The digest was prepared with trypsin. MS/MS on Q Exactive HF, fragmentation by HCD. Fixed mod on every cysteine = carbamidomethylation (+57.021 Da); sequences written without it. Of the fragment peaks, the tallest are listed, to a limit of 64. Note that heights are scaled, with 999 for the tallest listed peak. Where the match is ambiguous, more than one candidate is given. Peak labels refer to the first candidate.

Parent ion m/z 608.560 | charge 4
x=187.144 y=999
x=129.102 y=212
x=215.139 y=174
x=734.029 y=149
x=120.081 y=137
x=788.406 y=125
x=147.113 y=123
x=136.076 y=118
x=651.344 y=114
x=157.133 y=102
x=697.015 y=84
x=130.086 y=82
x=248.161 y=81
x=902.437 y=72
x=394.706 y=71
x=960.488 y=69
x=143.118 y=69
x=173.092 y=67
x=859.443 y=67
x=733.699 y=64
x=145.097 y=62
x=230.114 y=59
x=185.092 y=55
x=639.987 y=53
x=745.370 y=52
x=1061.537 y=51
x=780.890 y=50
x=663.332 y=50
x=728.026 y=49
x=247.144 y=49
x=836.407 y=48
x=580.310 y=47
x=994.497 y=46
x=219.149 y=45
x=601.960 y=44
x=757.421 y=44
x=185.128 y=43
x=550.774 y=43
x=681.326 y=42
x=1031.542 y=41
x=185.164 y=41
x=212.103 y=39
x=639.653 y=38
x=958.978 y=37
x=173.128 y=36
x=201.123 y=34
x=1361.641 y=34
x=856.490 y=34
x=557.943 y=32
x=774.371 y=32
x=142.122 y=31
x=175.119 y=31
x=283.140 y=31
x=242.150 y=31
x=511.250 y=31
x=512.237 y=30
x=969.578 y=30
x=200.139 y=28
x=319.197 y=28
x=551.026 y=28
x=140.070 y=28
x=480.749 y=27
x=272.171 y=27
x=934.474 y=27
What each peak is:
120.081,immonium F
129.102,y1-H2O
130.086,y1-NH3
145.097,TA-CO internal
147.113,y1
157.133,AL-CO internal
173.092,TA internal
185.128,AL internal
187.144,a2
200.139,AK internal
212.103,QT-H2O internal
215.139,b2
230.114,QT internal
242.150,LQ internal
248.161,y2
319.197,y3
394.706,y7++
480.749,y9++
580.310,y5
601.960,y17+++
639.653,y18+++
639.987,y18+++ iso1
651.344,y6
663.332,y19+++
681.326,y13++
697.015,y20+++
745.370,y14++
780.890,y15++
788.406,y7
836.407,y16-NH3++
859.443,y8
902.437,y17++
958.978,y18++
960.488,y9
994.497,y19++
1061.537,y10
1361.641,y13
Best hit: TLQTALDQAKNDATTAHANFATK
Probability correct: 0.99
Competing matches: none
PTMs: none
Bond coverage: 17 of 22
Neutral mass: 2430.211 Da